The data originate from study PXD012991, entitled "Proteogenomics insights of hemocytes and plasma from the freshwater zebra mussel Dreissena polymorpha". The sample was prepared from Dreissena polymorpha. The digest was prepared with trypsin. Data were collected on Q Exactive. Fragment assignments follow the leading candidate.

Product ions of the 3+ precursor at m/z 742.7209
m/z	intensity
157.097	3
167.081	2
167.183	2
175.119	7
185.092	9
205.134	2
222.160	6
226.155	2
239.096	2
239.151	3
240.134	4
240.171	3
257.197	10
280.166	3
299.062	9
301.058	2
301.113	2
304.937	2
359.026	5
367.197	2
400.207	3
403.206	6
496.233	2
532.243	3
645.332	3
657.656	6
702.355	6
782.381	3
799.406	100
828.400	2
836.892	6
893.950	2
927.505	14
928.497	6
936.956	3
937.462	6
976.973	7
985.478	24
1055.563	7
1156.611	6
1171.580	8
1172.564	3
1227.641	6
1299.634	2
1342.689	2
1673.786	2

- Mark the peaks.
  [(175.119, "y1"), (403.206, "y3"), (532.243, "y4"), (645.332, "y5"), (702.355, "y6"), (799.406, "y7"), (400.207, "y7++"), (927.505, "y8"), (1055.563, "y9"), (1156.611, "y10"), (1227.641, "y11"), (1342.689, "y12"), (836.892, "y15++"), (936.956, "y17++"), (985.478, "y18++"), (257.197, "b2"), (1171.580, "b11"), (1299.634, "b12"), (782.381, "y7-NH3"), (828.400, "y15-NH3++"), (976.973, "y18-NH3++"), (240.171, "b2-NH3"), (157.097, "int PS-CO"), (167.081, "int PS-H2O"), (185.092, "int PS"), (226.155, "int KP"), (301.113, "int NDA"), (937.462, "y17++ M+1")]

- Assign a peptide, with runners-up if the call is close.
  KKPSISENDATQKPGLENNR
Match probability: 99%